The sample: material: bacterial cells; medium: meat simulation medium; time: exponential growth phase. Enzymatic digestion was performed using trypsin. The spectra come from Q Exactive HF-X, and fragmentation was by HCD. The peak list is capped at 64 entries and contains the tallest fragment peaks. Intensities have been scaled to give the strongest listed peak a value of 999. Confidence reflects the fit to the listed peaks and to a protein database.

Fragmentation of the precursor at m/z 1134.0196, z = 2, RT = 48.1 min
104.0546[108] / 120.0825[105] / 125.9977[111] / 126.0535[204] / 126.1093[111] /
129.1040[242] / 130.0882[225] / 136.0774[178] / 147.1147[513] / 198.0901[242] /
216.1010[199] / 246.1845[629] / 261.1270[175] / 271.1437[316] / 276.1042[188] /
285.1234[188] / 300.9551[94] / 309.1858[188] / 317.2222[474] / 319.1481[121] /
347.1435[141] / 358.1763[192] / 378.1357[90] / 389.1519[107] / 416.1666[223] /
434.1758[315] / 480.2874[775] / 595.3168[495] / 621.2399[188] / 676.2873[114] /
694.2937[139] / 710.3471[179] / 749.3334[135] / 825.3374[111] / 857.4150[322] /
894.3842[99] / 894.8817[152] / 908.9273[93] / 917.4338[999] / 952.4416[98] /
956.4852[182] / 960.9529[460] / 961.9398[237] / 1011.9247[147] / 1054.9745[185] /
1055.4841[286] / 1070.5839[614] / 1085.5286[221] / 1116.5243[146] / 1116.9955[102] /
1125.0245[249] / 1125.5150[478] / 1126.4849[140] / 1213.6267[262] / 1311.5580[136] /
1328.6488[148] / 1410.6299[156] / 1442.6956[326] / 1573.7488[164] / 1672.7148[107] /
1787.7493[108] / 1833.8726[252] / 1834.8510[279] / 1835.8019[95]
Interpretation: ASGMSPYMNDKEVFDDYAVK (confidence 99%)
Molecular formula: C99H147N23O34S2
Error: +14.3 ppm
Intensity explained: 78%
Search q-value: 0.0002
Organism: Carnobacterium maltaromaticum
Observed mass: 2266.025 Da
Identified fragments: 104.0546 (immonium M) | 120.0825 (immonium F) | 129.1040 (y1-H2O) | 130.0882 (y1-NH3) | 136.0774 (immonium Y) | 147.1147 (y1) | 198.0901 (b3-H2O) | 216.1010 (b3) | 246.1845 (y2) | 261.1270 (internal PY) | 276.1042 (internal SGM) | 317.2222 (y3) | 319.1481 (a4) | 347.1435 (b4) | 358.1763 (internal NDK) | 378.1357 (internal FDD) | 416.1666 (b5-H2O) | 434.1758 (b5) | 480.2874 (y4) | 595.3168 (y5) | 621.2399 (internal PYMND) | 676.2873 (b7-H2O) | 694.2937 (b7) | 710.3471 (y6) | 749.3334 (internal PYMNDK) | 825.3374 (b8) | 857.4150 (y7) | 894.3842 (b16++) | 894.8817 (b16++ isotope) | 908.9273 (y15-NH3++) | 917.4338 (y15++) | 952.4416 (y16-NH3++) | 956.4852 (y8) | 960.9529 (y16++) | 1054.9745 (y18++) | 1055.4841 (y18++ isotope) | 1085.5286 (y9) | 1125.5150 (precursor-NH3++) | 1213.6267 (y10) | 1311.5580 (b12) | 1328.6488 (y11) | 1410.6299 (b13) | 1442.6956 (y12) | 1573.7488 (y13) | 1672.7148 (b15) | 1787.7493 (b16) | 1833.8726 (y15)